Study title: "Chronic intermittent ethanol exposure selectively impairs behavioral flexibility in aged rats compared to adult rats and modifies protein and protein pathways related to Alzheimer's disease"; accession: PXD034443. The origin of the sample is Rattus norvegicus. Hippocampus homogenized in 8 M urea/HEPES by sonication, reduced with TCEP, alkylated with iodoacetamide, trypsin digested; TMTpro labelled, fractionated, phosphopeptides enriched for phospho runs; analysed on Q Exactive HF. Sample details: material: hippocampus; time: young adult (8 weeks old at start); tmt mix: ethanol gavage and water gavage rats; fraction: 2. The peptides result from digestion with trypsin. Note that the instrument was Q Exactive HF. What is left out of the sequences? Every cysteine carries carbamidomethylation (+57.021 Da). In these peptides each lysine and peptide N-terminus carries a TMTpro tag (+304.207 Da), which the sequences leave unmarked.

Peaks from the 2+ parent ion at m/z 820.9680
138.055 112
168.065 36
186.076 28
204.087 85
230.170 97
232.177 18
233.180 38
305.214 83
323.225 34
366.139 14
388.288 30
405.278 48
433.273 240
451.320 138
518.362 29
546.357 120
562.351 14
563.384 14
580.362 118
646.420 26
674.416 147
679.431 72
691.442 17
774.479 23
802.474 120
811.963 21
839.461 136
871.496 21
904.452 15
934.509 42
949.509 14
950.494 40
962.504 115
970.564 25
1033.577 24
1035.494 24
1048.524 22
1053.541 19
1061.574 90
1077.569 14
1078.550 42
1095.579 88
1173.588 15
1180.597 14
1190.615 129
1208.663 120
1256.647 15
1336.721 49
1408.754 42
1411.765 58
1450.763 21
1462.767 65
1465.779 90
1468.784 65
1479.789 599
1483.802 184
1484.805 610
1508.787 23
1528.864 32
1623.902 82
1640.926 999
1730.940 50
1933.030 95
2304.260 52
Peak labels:
y1 451.320
y2 580.362
y3 679.431
y4 839.461
y6 1095.579
y7 1208.663
b1 433.273
b2 546.357
b3 674.416
b4 802.474
b5 962.504
b6 1061.574
b7 1190.615
y2-H2O 562.351
y5-H2O 949.509
y5-NH3 950.494
y6-H2O 1077.569
y6-NH3 1078.550
b7-NH3 1173.588
a1 405.278
a2 518.362
a3 646.420
a4 774.479
a5 934.509
a6 1033.577
p-H2O++ 811.963
p 1640.926
cleaved tag 305.214
ID: QLQQCVEK (99%)
Formula: C58[13C]14H123N15[15N]4O21S; Theoretical neutral mass: 1639.9213 Da; Source protein: RAS protein activator like 1 (Rasal1, D3ZHY9); Residues whose order the peaks leave open: none